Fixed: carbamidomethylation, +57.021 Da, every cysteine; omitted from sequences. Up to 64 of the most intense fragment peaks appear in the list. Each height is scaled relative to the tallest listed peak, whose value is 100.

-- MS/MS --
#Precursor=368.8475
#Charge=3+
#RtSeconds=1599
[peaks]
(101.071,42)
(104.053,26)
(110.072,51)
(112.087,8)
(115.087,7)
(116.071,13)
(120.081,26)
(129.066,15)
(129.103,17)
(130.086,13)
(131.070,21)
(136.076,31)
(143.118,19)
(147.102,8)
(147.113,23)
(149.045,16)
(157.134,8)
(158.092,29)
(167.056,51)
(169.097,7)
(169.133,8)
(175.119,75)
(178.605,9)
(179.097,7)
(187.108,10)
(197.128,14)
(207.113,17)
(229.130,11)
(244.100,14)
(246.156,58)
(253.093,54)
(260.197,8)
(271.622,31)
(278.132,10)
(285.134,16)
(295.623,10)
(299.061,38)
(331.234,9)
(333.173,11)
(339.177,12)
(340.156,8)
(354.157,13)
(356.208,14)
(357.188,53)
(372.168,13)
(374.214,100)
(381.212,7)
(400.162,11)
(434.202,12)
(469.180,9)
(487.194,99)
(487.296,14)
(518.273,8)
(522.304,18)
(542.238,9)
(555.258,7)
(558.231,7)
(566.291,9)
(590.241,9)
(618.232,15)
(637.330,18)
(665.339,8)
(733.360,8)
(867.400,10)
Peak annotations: y3 at 374.214 | b4 at 487.194 | y1 at 175.119 | y2 at 246.156 | int. HD at 253.093 | y3-NH3 at 357.188 | H immonium at 110.072 | Q immonium at 101.071 | y1-NH3 at 158.092 | F immonium at 120.081 | M immonium at 104.053 | a2 at 207.113 | int. FH at 285.134 | b5 at 618.232 | b4^2+ at 244.100 | y4 at 487.296 | b3 at 372.168 | b3-H2O at 354.157 | y2-NH3 at 229.130 | int. FHD at 400.162 | b4-H2O at 469.180 | a5 at 590.241 | R-NH3 immonium at 112.087 | y6 at 733.360 | y3-NH3^2+ at 179.097
Peptide: SFHDMIQAR 99%
Modified residues: none
Chemical formula: C47H73N15O14S
Calculated mass: 1103.5182 Da
Backbone bonds with an ion: 6 of 8
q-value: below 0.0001
Protein's organism: Chlamydomonas reinhardtii
Precursor neutral mass: 1103.521 Da

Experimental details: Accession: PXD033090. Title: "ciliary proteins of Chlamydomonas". The sample originates from Chlamydomonas reinhardtii. Cilia isolated by pH shock deciliation and sucrose gradient; RIPA lysis, acetone precipitation, reduction/alkylation, trypsin digestion in SDC; nano-LC C18 (EASY-nLC1200) on Q Exactive HF-X, DDA top 20 HCD; label-free quantification. Sample conditions: strain: 21gr (CC-1690, mt+); genotype: wild type; material: cilia. Digest: trypsin. The data were collected using HCD fragmentation.